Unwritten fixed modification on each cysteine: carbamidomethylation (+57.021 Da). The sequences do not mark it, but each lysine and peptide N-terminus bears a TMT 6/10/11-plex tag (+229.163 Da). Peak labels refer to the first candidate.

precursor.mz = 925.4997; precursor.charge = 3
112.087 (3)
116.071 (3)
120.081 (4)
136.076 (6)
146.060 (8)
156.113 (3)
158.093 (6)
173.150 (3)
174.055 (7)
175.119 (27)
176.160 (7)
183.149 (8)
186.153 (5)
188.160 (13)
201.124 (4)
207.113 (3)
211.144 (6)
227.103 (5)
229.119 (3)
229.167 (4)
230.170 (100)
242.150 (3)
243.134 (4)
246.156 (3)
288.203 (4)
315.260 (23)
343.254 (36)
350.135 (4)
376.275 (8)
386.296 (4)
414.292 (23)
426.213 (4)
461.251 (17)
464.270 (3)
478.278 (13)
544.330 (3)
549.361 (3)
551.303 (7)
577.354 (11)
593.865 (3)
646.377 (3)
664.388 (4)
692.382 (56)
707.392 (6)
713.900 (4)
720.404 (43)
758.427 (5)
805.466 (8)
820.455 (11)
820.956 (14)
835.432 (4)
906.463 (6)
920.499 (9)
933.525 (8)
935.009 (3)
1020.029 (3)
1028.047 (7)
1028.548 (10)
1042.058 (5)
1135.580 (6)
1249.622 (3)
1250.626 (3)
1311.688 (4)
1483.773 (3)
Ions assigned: 175.119 is y(1), 288.203 is y(2), 478.278 is y(3), 720.404 is y(5), 835.432 is y(6), 906.463 is y(7), 713.900 is y(9) 2+, 820.455 is y(11) 2+, 1042.058 is y(15) 2+, 343.254 is b(1), 414.292 is b(2), 577.354 is b(3), 692.382 is b(4), 805.466 is b(5), 933.525 is b(6), 1135.580 is b(8), 1249.622 is b(9), 935.009 is b(12) 2+, 1028.047 is b(14) 2+, 158.093 is y(1)-NH3, 461.251 is y(3)-NH3, 315.260 is a(1), 386.296 is a(2), 549.361 is a(3), 664.388 is a(4), 201.124 is internal-DL-CO, 229.119 is internal-DL, 242.150 is internal-LQ, 243.134 is internal-LE, 350.135 is internal-AYD, 544.330 is internal-KAD, 707.392 is internal-YKAD, 112.087 is imm. R-NH3, 136.076 is imm. Y, 230.170 is cleaved tag, 820.956 is y(11) 2+ isotope, 1028.548 is b(14) 2+ isotope, 1250.626 is b(9) isotope
Candidates, best first:
#1 IAYDLQSDNVYKADLEW[+3.9949]LR (90%)
Modified residues: oxidation to kynurenine on W17
Monoisotopic mass: 2773.4692 Da
Cleavages seen: 15 of 18
Source protein: Nebulin (Neb, A0A571BF58)
Neutral mass: 2773.477 Da
Residues whose order the peaks leave open: S7-D8, Y11-K12, L15-E16

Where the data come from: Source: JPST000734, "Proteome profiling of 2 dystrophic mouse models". This one is from Mus musculus. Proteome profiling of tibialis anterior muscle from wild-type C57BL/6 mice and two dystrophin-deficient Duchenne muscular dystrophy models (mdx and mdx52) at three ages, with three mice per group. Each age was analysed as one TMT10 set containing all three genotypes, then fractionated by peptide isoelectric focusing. The sample: strain: C57BL/6 background; material: tibialis anterior muscle; health: mixed: healthy and Duchenne muscular dystrophy models; time: 80 weeks of age; multiplexed genotypes: wild type, mdx, mdx52 (3 mice each); fraction: IEF fraction 30. Digestion was done with trypsin. Measured on Q Exactive (HCD).